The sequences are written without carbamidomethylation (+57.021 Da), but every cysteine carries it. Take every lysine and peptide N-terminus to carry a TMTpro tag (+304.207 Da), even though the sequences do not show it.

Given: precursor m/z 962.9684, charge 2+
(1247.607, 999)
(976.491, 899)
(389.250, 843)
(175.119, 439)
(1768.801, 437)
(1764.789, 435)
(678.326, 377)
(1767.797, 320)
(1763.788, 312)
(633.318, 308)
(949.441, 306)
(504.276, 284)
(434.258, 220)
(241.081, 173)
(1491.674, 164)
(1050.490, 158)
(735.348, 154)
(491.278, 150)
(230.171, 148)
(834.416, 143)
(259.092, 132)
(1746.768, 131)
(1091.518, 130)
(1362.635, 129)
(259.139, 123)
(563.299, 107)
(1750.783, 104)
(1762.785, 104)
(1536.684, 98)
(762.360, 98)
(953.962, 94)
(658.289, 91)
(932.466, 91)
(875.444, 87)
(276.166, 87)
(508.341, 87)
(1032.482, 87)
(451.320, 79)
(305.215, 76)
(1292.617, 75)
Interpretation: EEDGVDTIEEDLTR - 99%
Modified residues: only the fixed ones | Calculated monoisotopic mass: 1923.9234 Da | Error: -0.6 ppm | Share of listed intensity explained: 73% | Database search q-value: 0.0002 | Source protein: Glutamate-rich protein 1 (ERICH1, Q86X53) | Position in protein: 271-284 | Protein's organism: Homo sapiens | Observed mass: 1923.922 Da
Peaks accounted for:
m/z 175.119: y_1
m/z 241.081: internal EE-18
m/z 259.092: internal EE
m/z 259.139: y_2-17
m/z 276.166: y_2
m/z 305.215: tag ion
m/z 389.250: y_3
m/z 434.258: b_1
m/z 504.276: y_4
m/z 563.299: b_2
m/z 633.318: y_5
m/z 678.326: b_3
m/z 735.348: b_4
m/z 762.360: y_6
m/z 834.416: b_5
m/z 875.444: y_7
m/z 949.441: b_6
m/z 953.962: precursor-18^2
m/z 976.491: y_8
m/z 1032.482: b_7-18
m/z 1050.490: b_7
m/z 1091.518: y_9
m/z 1247.607: y_11
m/z 1292.617: b_9
m/z 1362.635: y_12
m/z 1491.674: y_13
m/z 1536.684: b_11

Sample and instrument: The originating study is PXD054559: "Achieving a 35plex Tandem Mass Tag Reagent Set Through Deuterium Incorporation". Taxonomy: Homo sapiens. Sample conditions: material: cells. Proteolysis was carried out with trypsin. Fragmentation = HCD.